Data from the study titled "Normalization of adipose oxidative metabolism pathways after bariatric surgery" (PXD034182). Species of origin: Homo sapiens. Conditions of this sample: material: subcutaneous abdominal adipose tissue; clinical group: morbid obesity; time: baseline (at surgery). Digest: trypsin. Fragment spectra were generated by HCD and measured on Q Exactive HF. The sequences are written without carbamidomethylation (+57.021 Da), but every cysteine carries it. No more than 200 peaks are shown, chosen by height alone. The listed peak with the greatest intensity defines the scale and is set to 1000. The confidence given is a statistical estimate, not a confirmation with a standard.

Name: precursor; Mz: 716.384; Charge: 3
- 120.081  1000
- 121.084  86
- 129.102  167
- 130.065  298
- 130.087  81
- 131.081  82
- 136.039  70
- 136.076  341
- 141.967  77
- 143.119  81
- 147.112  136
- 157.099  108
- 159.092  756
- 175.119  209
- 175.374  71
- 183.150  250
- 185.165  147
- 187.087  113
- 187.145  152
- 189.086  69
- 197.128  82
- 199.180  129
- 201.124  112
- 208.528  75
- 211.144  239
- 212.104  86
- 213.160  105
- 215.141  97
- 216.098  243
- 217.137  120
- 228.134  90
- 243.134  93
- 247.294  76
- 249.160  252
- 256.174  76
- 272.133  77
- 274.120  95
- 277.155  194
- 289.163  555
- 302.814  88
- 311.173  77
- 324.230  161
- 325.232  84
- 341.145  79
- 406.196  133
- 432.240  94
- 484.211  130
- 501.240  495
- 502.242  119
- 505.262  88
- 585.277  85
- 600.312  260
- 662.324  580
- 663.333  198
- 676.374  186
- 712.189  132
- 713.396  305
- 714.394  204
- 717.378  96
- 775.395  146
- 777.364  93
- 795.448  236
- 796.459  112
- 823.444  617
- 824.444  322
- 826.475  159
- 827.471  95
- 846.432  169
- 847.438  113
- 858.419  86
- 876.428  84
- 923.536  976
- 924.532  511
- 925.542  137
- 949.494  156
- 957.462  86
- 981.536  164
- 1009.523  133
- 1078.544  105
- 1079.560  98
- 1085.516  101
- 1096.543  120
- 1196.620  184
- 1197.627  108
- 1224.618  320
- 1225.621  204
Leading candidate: RVYIGSFWSQPLLVPDNR
Confidence in the match: almost certain, 99%
Modifications: none
Molecular formula: C100H151N27O26
Theoretical neutral mass: 2146.1324 Da
Intensity explained: 67%
Cleavages seen: 12 of 17
Protein match: EH domain-containing protein 2 (EHD2, Q9NZN4)
Location: 251-268
Taxon: Homo sapiens
Cleavage: one end was not made by the enzyme
Explained peaks:
- 175.119: y1 +R
- 289.163: y2 +N
- 501.240: y4 +PD
- 600.312: y5 +V
- 713.396: y6 +L
- 826.475: y7 +L
- 923.536: y8 +P
- 256.174: b2 +RV
- 676.374: b6
- 823.444: b7 +F
- 1009.523: b8 +W
- 505.262: b8 2+
- 1096.543: b9 +S
- 1224.618: b10 +Q
- 272.133: y2-NH3
- 484.211: y4-NH3
- 120.081: b2-NH3 2+
- 1078.544: b9-H2O
- 795.448: a7
- 1196.620: a10
- 183.150: internal PL-CO
- 185.165: internal LV-CO
- 197.128: internal VP
- 211.144: internal PL
- 213.160: internal LV
- 216.098: internal SQ
- 249.160: internal YI-CO
- 274.120: internal WS
- 277.155: internal YI
- 324.230: internal PLL
- 136.076: imm. Y
- 159.092: imm. W
- 502.242: y4 isotope
- 714.394: y6 isotope
- 796.459: a7 isotope
- 824.444: b7 isotope
- 827.471: y7 isotope
- 924.532: y8 isotope
- 925.542: y8 2nd isotope
- 1197.627: a10 isotope
- 1225.621: b10 isotope